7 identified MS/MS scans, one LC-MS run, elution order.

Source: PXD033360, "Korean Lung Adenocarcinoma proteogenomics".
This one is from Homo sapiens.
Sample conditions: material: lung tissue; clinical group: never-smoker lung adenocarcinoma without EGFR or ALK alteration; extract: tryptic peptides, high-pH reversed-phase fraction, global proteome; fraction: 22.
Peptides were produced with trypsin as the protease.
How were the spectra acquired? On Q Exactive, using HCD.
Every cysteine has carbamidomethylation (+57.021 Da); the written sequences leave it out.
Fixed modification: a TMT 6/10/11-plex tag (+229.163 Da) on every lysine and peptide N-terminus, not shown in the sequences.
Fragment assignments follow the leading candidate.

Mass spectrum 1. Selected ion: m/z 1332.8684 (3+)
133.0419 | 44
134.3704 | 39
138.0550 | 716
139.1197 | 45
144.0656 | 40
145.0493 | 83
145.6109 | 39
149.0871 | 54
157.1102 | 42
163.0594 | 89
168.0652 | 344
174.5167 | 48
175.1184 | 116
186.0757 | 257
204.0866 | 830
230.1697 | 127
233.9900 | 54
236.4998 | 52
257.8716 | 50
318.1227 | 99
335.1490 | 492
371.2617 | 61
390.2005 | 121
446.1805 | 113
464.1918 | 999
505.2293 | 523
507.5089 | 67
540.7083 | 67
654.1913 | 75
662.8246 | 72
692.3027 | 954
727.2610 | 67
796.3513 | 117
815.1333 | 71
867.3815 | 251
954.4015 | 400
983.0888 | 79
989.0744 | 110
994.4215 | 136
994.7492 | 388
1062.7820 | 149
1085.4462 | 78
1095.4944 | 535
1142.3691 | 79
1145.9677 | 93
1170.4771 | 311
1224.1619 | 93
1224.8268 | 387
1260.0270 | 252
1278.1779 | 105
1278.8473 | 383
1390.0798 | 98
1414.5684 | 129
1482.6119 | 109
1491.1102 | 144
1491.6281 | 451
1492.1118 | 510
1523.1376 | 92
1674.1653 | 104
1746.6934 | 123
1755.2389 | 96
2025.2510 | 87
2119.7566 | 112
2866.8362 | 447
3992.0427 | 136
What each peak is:
ion	m/z
y1+ +R	175.1184
y2+ +C	335.1490
y3+ +E	464.1918
y5+ +ID	692.3027
b1+ +C	390.2005
b2+ +D	505.2293
b5+ +SGF	796.3513
b6+ +A	867.3815
b8+ +LD	1095.4944
y2-NH3+	318.1227
y3-H2O+	446.1805
y18-NH3++	1085.4462
ox HexNAc fragment	138.0550
ox HexNAc fragment	144.0656
ox HexNAc-2H2O	168.0652
ox HexNAc-H2O	186.0757
ox HexNAc	204.0866
Y1+++	994.4215
Y5+++	1224.1619
Y1++	1491.1102
C(cam) immonium	133.0419
tag ion	230.1697
Y1+++ isotope	994.7492
Call: CDSGFALDSEERN[+1216.4229]CTDIDECR isolated at M+2
Est. probability: 90%
Other candidates: none
Modified residues: an N-glycan of composition HexNAc2Hex5 on N13
Monoisotopic mass: 3993.5759 Da
Taxon: Homo sapiens
Observed mass: 3995.583 Da (M+2 peak)

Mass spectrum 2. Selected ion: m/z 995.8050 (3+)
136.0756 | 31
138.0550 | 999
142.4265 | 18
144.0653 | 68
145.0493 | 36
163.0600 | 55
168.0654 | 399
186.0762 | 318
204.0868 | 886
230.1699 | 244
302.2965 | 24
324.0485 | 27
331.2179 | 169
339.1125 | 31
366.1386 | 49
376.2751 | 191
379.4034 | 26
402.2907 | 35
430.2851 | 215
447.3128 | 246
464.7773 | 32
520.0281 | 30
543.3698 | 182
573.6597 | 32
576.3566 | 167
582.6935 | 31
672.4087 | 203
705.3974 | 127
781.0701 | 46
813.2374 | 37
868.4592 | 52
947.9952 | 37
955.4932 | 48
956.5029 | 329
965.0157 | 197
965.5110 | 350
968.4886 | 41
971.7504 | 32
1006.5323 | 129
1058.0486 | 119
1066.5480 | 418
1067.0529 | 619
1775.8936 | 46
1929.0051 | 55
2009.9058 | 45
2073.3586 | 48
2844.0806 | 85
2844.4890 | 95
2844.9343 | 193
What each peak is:
ion	m/z
y1+ +K	376.2751
y2+ +A	447.3128
y3+ +E	576.3566
y4+ +E	705.3974
y5+ +Y	868.4592
y6+ +S	955.4932
b1+ +T	331.2179
b2+ +V	430.2851
b3+ +L	543.3698
b4+ +E	672.4087
a2+	402.2907
ox HexNAc fragment	138.0550
ox HexNAc fragment	144.0653
ox HexNAc-2H2O	168.0654
ox HexNAc-H2O	186.0762
ox HexNAc	204.0868
ox HexHexNAc	366.1386
Y0++	965.0157
Y1++	1066.5480
Y0+	1929.0051
Y immonium	136.0756
tag ion	230.1699
y6+ isotope	956.5029
Y0++ isotope	965.5110
Y1++ isotope	1067.0529
Call: TVLEN[+1054.3700]STSYEEAK isolated at M+2
Est. probability: 90%
Other candidates: none
Modified residues: an N-glycan of composition HexNAc2Hex4 on N5
Monoisotopic mass: 2982.3845 Da
Taxon: Homo sapiens
Observed mass: 2984.393 Da (M+2 peak)

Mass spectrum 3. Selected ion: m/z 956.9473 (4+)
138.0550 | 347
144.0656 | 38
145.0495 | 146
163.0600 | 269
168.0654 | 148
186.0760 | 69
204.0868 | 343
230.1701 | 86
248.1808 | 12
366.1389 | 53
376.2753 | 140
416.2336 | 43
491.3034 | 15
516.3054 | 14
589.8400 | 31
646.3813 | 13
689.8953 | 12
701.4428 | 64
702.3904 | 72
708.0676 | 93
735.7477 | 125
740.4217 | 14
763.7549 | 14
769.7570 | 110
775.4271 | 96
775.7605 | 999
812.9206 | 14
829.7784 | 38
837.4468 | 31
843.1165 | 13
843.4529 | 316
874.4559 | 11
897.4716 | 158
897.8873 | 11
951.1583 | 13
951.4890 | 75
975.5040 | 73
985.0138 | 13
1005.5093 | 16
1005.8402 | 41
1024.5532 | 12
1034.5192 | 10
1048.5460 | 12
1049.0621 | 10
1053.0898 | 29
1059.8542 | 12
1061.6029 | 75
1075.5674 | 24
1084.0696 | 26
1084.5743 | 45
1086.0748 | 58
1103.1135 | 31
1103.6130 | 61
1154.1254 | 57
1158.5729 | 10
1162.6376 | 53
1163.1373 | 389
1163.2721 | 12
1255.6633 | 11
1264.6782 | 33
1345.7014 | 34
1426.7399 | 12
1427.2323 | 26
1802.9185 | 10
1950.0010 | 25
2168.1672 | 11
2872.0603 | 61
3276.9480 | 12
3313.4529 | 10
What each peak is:
ion	m/z
y1+ +K	376.2753
y2+ +D	491.3034
y4+ +PI	701.4428
y7++ +SSR	516.3054
y8++ +F	589.8400
y9++ +I	646.3813
y10++ +S	689.8953
y11++ +T	740.4217
b2+ +GE	416.2336
ox HexNAc fragment	138.0550
ox HexNAc fragment	144.0656
ox HexNAc-2H2O	168.0654
ox HexNAc-H2O	186.0760
ox HexNAc	204.0868
ox HexHexNAc	366.1389
Y0+++	708.0676
Y1+++	775.7605
Y2+++	843.4529
Y3+++	897.4716
Y4+++	951.4890
Y5+++	1005.5093
Y0++	1061.6029
Y1++	1163.1373
Y2++	1264.6782
Y3++	1345.7014
Y4++	1426.7399
tag ion	230.1701
Y5+++ isotope	1005.8402
Y4++ isotope	1427.2323
Call: GELN[+1702.5813]TSIFSSRPIDK
Est. probability: 90%
Other candidates: none
Modified residues: an N-glycan of composition HexNAc2Hex8 on N4
Monoisotopic mass: 3823.7649 Da
Taxon: Homo sapiens
Observed mass: 3823.760 Da

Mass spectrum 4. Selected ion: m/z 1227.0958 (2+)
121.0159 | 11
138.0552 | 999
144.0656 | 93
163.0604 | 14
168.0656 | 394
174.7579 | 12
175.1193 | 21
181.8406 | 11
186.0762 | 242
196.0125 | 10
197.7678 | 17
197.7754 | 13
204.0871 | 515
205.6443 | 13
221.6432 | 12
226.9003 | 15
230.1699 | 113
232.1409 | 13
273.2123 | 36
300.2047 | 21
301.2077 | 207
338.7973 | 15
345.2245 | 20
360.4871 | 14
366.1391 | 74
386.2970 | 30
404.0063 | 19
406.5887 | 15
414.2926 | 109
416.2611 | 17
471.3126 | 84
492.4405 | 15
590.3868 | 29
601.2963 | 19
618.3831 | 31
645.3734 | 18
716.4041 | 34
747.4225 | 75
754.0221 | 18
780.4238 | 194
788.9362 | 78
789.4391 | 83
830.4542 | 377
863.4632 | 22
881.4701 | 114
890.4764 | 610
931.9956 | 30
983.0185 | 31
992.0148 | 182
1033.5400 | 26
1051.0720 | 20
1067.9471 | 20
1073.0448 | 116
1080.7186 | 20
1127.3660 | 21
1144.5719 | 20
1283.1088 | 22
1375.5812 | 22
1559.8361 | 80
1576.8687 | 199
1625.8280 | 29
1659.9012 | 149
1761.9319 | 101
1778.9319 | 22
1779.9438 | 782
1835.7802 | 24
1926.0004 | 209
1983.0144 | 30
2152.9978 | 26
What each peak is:
ion	m/z
y1+ +R	175.1193
y2+ +G	232.1409
y3+ +L	345.2245
y4+ +A	416.2611
y6+ +TQ	645.3734
y7+ +A	716.4041
y8+ +N	830.4542
b1+ +A	301.2077
b2+ +L	414.2926
b3+ +G	471.3126
b4+ +F	618.3831
b5+ +E	747.4225
b8+ +NAT	1033.5400
b9-NH3+	1144.5719
a1+	273.2123
a2+	386.2970
a4+	590.3868
ox HexNAc fragment	138.0552
ox HexNAc fragment	144.0656
ox HexNAc-2H2O	168.0656
ox HexNAc-H2O	186.0762
ox HexNAc	204.0871
ox HexHexNAc	366.1391
Y0++	788.9362
Y1++	890.4764
Y2++	992.0148
Y3++	1073.0448
Y0+	1576.8687
Y1+	1779.9438
Y1+Fuc+	1926.0004
Y2+	1983.0144
tag ion	230.1699
Y0++ isotope	789.4391
Call: ALGFEN[+876.3223]ATQALGR
Est. probability: 90%
Other candidates: none
Modified residues: an N-glycan of composition HexNAc2Hex2Fuc1 on N6
Monoisotopic mass: 2452.1795 Da
Taxon: Homo sapiens
Observed mass: 2452.177 Da

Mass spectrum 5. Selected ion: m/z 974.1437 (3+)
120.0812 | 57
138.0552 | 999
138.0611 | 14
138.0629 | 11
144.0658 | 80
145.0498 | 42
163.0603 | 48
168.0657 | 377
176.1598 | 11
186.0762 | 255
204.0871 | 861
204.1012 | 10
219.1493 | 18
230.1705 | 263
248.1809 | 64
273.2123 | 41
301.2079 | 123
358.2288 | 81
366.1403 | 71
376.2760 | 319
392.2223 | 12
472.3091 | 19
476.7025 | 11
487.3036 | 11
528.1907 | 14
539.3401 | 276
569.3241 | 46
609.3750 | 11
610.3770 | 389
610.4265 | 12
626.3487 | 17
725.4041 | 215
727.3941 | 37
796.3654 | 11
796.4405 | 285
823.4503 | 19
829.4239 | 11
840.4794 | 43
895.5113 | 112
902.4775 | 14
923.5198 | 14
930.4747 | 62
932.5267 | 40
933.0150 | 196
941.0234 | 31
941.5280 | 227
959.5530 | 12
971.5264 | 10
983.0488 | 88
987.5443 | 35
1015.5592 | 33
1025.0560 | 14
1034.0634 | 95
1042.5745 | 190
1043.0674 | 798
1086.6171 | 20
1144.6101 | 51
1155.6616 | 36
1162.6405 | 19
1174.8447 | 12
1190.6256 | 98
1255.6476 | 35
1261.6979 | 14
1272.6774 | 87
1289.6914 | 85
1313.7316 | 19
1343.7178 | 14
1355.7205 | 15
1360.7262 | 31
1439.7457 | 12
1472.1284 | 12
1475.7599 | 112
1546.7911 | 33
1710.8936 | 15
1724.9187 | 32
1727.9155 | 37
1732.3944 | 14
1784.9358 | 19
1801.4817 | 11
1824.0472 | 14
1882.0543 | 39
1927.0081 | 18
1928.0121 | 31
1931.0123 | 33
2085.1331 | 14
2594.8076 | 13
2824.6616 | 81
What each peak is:
ion	m/z
y1+ +K	376.2760
y2+ +Y	539.3401
y3+ +A	610.3770
y4+ +D	725.4041
y5+ +A	796.4405
y6+ +V	895.5113
y7+ +F	1042.5745
y8+ +L	1155.6616
y10+ +GT	1313.7316
b1+ +A	301.2079
b2+ +G	358.2288
b4+ +PN	569.3241
b5+ +G	626.3487
b6+ +T	727.3941
b7+ +L	840.4794
b8+ +F	987.5443
b9+ +V	1086.6171
b11+ +AD	1272.6774
b12+ +A	1343.7178
b7-NH3+	823.4503
b11-NH3+	1255.6476
a1+	273.2123
a8+	959.5530
ox HexNAc fragment	138.0552
ox HexNAc fragment	144.0658
ox HexNAc-2H2O	168.0657
ox HexNAc-H2O	186.0762
ox HexNAc	204.0871
ox HexHexNAc	366.1403
ox Hex2HexNAc	528.1907
Y0++	941.5280
Y1++	1043.0674
Y2++	1144.6101
Y0+	1882.0543
Y1+	2085.1331
F immonium	120.0812
tag ion	230.1705
Call: AGPNGTLFVADAYK plus an N-glycan near 1038 Da; its composition is open
Est. probability: 90%
Other candidates: none
Observed mass: 2919.409 Da

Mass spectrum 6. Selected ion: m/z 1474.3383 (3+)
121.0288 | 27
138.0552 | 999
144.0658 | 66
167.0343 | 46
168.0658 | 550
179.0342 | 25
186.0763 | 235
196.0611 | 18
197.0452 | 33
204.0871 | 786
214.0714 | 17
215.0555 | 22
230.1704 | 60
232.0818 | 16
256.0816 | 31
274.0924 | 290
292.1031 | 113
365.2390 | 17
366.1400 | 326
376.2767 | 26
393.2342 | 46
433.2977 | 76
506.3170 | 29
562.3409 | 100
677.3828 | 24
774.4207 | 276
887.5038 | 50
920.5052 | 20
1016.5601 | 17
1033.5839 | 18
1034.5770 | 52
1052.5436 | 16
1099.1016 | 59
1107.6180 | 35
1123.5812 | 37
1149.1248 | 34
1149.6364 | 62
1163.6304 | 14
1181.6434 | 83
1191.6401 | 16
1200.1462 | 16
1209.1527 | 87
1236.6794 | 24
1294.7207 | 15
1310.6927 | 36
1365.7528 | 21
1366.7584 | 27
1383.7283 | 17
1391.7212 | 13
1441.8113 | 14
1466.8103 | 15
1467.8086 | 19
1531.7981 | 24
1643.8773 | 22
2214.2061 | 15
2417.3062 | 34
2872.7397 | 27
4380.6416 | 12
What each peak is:
ion	m/z
y1+ +K	376.2767
y2+ +G	433.2977
y3+ +E	562.3409
y5+ +PD	774.4207
y6+ +L	887.5038
y7+ +F	1034.5770
y8+ +F	1181.6434
y9+ +I	1294.7207
y10+ +A	1365.7528
y11+ +T	1466.8103
b1+ +Y	393.2342
b2+ +L	506.3170
b4+ +GN	677.3828
b7+ +ATA	920.5052
b8+ +I	1033.5839
b8-NH3+	1016.5601
b9-NH3+	1163.6304
b10-NH3+	1310.6927
a1+	365.2390
ox HexNAc fragment	138.0552
ox HexNAc fragment	144.0658
ox HexNAc-2H2O	168.0658
ox HexNAc-H2O	186.0763
ox HexNAc	204.0871
ox NeuAc-H2O	274.0924
ox NeuAc	292.1031
ox HexHexNAc	366.1400
Y0++	1107.6180
Y1++	1209.1527
Y3++	1391.7212
Y0+	2214.2061
Y1+	2417.3062
tag ion	230.1704
y10+ isotope	1366.7584
y11+ isotope	1467.8086
Call: YLGN[+2204.7724]ATAIFFLPDEGK isolated at M+2
Est. probability: 90%
Other candidates: none
Modified residues: an N-glycan of composition HexNAc4Hex5NeuAc2 on N4
Monoisotopic mass: 4417.9862 Da
Taxon: Homo sapiens
Observed mass: 4419.993 Da (M+2 peak)

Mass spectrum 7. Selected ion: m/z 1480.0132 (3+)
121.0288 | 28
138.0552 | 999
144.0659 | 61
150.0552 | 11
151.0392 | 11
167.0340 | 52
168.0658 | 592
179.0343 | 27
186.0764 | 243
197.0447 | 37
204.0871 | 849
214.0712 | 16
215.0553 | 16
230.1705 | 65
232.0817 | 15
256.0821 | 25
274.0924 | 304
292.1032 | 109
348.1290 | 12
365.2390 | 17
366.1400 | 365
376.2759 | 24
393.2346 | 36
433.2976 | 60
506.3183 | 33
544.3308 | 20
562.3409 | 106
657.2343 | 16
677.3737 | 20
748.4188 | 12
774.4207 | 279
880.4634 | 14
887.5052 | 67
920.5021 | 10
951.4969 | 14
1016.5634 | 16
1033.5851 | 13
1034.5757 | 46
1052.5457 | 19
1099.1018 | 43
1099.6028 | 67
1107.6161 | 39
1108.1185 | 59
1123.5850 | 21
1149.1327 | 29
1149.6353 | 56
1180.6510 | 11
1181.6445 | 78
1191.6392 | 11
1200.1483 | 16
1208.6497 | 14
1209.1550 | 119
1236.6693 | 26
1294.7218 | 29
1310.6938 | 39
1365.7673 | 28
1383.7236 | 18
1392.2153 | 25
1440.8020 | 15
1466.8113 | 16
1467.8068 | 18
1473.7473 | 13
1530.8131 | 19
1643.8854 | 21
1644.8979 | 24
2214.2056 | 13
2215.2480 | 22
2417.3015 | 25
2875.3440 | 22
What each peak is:
ion	m/z
y1+ +K	376.2759
y2+ +G	433.2976
y3+ +E	562.3409
y5+ +PD	774.4207
y6+ +L	887.5052
y7+ +F	1034.5757
y8+ +F	1181.6445
y9+ +I	1294.7218
y10+ +A	1365.7673
y11+ +T	1466.8113
b1+ +Y	393.2346
b2+ +L	506.3183
b4+ +GN	677.3737
b5+ +A	748.4188
b7+ +TA	920.5021
b8+ +I	1033.5851
b9+ +F	1180.6510
b11+ +FL	1440.8020
y3-H2O+	544.3308
b8-NH3+	1016.5634
b10-NH3+	1310.6938
a1+	365.2390
ox HexNAc fragment	138.0552
ox HexNAc fragment	144.0659
ox HexNAc-2H2O	168.0658
ox HexNAc-H2O	186.0764
ox HexNAc	204.0871
ox HexHexNAc	366.1400
Y0++	1107.6161
Y1++	1209.1550
Y2+Fuc++	1383.7236
Y0+	2214.2056
Y1+	2417.3015
tag ion	230.1705
Y0++ isotope	1108.1185
y11+ isotope	1467.8068
Call: YLGNATAIFFLPDEGK plus an N-glycan near 2223 Da; its composition is open, taking the precursor as the M+1 isotope peak
Est. probability: 90%
Other candidates: none
Observed mass: 4437.018 Da